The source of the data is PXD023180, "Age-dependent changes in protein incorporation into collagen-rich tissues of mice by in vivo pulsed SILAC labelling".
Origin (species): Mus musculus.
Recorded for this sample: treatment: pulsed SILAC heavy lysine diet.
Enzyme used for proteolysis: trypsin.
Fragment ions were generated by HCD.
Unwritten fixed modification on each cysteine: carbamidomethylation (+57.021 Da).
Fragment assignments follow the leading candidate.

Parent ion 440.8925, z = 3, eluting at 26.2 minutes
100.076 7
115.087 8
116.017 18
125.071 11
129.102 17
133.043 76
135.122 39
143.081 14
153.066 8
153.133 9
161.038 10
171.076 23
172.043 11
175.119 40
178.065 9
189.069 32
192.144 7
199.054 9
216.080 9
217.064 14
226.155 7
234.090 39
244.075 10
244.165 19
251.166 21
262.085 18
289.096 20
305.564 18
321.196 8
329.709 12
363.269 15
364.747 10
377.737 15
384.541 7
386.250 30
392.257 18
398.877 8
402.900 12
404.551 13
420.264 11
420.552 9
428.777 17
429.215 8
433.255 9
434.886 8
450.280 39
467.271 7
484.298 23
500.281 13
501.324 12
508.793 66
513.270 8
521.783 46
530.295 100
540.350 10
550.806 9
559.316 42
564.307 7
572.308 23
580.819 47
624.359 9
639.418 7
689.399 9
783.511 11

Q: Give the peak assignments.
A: y8²⁺ (530.295) | a1 (133.043) | y9²⁺ (580.819) | y8-NH3²⁺ (521.783) | y1 (175.119) | a2 (234.090) | y7²⁺ (450.280) | y6²⁺ (386.250) | y9-NH3²⁺ (572.308) | y4-NH3 (484.298) | y4²⁺ (251.166) | internal CQ (289.096) | b2 (262.085) | y6-NH3²⁺ (377.737) | y5²⁺ (329.709) | y4 (501.324) | b2-H2O (244.075) | parent-H2O³⁺ (434.886) | y5-NH3²⁺ (321.196)

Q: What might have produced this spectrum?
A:
1) CTCQLR[+0.9840]GLRR (high, 90%)

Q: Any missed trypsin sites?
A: The count is 1, after R9.

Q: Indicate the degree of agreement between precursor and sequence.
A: A theoretical m/z of 440.8923 puts the error at +0.5 ppm.

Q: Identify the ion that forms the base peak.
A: m/z 530.295 is labelled y8²⁺, which refers to the last 8 residues (CQLRGLRR), charge 2+.